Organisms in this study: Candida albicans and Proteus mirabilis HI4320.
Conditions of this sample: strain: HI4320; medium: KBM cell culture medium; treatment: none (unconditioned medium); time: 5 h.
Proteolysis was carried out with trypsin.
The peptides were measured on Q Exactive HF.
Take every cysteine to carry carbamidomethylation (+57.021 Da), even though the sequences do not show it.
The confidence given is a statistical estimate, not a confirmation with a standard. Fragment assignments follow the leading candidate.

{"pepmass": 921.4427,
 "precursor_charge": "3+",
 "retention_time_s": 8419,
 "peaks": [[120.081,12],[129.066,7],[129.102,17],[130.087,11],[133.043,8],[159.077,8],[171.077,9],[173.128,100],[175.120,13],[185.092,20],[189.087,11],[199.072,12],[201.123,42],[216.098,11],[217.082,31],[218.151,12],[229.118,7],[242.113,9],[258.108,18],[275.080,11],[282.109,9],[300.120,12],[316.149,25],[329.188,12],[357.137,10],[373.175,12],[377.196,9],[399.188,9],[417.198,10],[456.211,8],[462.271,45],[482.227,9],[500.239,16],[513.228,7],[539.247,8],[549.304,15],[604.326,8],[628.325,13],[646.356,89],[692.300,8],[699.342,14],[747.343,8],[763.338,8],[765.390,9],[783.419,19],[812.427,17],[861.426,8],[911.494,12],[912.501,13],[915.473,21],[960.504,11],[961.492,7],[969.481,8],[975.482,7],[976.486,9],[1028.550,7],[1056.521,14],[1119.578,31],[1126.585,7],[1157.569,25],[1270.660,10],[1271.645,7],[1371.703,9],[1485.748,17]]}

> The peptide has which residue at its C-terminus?
K = lysine.

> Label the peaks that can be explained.
y(2) +AK = 218.15; y(4) +PF = 462.27; y(5) +S = 549.30; y(6) +P = 646.36; y(7) +H = 783.42; y(9) +SW = 1056.52; y(10) +T = 1157.57; y(11) +L = 1270.66; y(12) +T = 1371.70; y(13) +N = 1485.75; b(2) +SL = 201.12; b(3) +D = 316.15; b(4) +T = 417.20; y(1)-H2O = 129.10; y(1)-NH3 = 130.09; b(4)-H2O = 399.19; b(5)-H2O = 500.24; a(2) = 173.13; internal TG = 159.08; internal TS-H2O = 171.08; internal PS = 185.09; internal TS = 189.09; internal DT-H2O = 199.07; internal NT = 216.10; internal DT = 217.08; internal LD = 229.12; internal GGC = 275.08; Imm-F = 120.08; Imm-C(cam) = 133.04

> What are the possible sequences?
{"SLDTTGVDTGGCINTLTSWHPSPFAK": 0.99}

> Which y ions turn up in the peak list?
y2, y4, y5, y6, y7, y9, y10, y11, y12 and y13.

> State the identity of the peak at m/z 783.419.
m/z 783.419 represents y(7), namely the last 7 residues (HPSPFAK), charge 1+.